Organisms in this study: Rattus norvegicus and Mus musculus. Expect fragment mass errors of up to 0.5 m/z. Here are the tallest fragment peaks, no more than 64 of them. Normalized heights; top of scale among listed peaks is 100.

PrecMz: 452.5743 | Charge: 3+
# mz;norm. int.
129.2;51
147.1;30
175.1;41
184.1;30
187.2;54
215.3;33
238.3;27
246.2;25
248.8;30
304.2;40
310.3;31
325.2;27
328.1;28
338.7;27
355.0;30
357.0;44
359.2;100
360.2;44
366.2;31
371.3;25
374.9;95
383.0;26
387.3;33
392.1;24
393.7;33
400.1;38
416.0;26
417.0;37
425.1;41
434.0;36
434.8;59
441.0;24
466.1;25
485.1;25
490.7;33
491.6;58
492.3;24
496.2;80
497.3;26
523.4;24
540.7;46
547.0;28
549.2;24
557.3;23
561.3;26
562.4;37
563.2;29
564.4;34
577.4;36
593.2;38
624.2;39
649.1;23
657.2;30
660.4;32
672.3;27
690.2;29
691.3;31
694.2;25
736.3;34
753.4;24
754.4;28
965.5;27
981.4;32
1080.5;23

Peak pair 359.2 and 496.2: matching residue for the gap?
With a residue mass of 137.1, histidine (H) matches the gap of 137.0.

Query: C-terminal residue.
Arginine, symbol R.

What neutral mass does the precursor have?
1354.701 Da [(m/z − 1.00728) × 3].

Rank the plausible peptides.
- M(ox)KVDLEQHLAR 0.99

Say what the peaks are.
y1 = 175.1, y2 = 246.2, y3 = 359.2, y4 = 496.2, y4^2 = 248.8, y5 = 624.2, y6 = 753.4, y7^2 = 434.0, y8 = 981.4, y8^2 = 491.6, y8^3 = 328.1, y9 = 1080.5, y9^2 = 540.7, b9-H2O^2 = 547.0, y4 isotope = 497.3

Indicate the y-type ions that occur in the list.
y1, y2, y3, y4, y5, y6, y7, y8 and y9.

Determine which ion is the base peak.
m/z 359.2 is identified as y3, representing the last 3 residues (LAR), charge 1+.

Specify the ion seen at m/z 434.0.
m/z 434.0, ion y7^2, the last 7 residues (LEQHLAR), charge 2+.